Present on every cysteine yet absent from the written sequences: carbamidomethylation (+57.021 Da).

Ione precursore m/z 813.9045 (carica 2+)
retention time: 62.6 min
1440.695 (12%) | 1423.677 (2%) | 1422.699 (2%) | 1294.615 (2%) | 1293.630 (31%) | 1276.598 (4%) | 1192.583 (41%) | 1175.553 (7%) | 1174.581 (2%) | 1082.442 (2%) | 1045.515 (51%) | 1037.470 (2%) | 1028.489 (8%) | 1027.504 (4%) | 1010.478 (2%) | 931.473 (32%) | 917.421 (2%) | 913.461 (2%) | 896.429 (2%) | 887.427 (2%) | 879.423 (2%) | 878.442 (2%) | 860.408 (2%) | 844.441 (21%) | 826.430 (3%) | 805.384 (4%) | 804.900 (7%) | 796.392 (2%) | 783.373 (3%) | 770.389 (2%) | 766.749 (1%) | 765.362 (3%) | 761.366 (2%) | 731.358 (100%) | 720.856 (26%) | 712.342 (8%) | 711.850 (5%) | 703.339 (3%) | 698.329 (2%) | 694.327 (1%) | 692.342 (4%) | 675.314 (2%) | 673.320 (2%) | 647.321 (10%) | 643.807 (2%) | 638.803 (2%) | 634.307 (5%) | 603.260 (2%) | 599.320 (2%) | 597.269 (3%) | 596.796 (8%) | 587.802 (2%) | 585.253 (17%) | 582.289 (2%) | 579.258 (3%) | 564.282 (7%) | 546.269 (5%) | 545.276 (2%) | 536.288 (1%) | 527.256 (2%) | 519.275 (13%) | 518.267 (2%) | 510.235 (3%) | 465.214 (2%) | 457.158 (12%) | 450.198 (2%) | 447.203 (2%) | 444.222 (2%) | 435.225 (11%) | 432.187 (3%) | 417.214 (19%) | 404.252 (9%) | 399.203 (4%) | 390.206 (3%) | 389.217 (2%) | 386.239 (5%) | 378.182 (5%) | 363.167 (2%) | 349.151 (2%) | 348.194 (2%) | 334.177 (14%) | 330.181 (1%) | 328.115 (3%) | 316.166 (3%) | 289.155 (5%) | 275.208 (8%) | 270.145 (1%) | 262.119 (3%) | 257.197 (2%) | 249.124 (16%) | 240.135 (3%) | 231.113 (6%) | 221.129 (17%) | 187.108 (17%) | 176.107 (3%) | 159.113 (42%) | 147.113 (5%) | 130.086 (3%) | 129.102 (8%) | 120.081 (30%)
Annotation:
y1	147.11
y2	275.21
y3	404.25
y4	519.28
y5	634.31
y6	731.36
y7	844.44
y8	931.47
y9	1045.52
y10	1192.58
y10++	596.80
y11	1293.63
y11++	647.32
y12	1440.70
y12++	720.86
y13++	770.39
b2	187.11
b3	334.18
b4	435.23
b5	582.29
b7	783.37
y1-H2O	129.10
y1-NH3	130.09
y2-H2O	257.20
y3-H2O	386.24
y7-H2O	826.43
y8-H2O	913.46
y9-H2O	1027.50
y9-NH3	1028.49
y10-H2O	1174.58
y10-NH3	1175.55
y11-NH3	1276.60
y11-NH3++	638.80
y12-H2O	1422.70
y12-NH3	1423.68
y12-H2O++	711.85
y12-NH3++	712.34
b3-H2O	316.17
b4-H2O	417.21
b5-H2O	564.28
b7-H2O	765.36
b8-H2O	878.44
b8-NH3	879.42
a2	159.11
precursor-H2O++	804.90
precursor-NH3++	805.38
internal-FT-CO	221.13
internal-FT-H2O	231.11
internal-FT	249.12
internal-FN	262.12
internal-PDD	328.12
internal-VFT-H2O	330.18
internal-VFT	348.19
internal-FNS	349.15
internal-TFN	363.17
internal-TFNS	450.20
internal-PDDE	457.16
internal-FTFN	510.24
internal-PDDEK	585.25
F immonium	120.08
Potential peptides:
* SVFTFNSLPDDEKK (prob. 0.99)
PTMs: none
Intensity explained: 88%
Cleavages seen: 13 of 13
Protein match: Uncharacterized protein (KIW84_065278, A0A9D5A9F7)
Stretches of unproven order: none

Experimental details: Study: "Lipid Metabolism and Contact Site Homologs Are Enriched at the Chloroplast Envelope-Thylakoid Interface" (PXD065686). The sample was obtained from Lathyrus oleraceus. Experimental condition: material: chloroplast membrane fraction; extract: sucrose gradient membrane fraction, in-gel tryptic digest. Digestion of the proteins employed trypsin. Which instrument? Orbitrap Eclipse.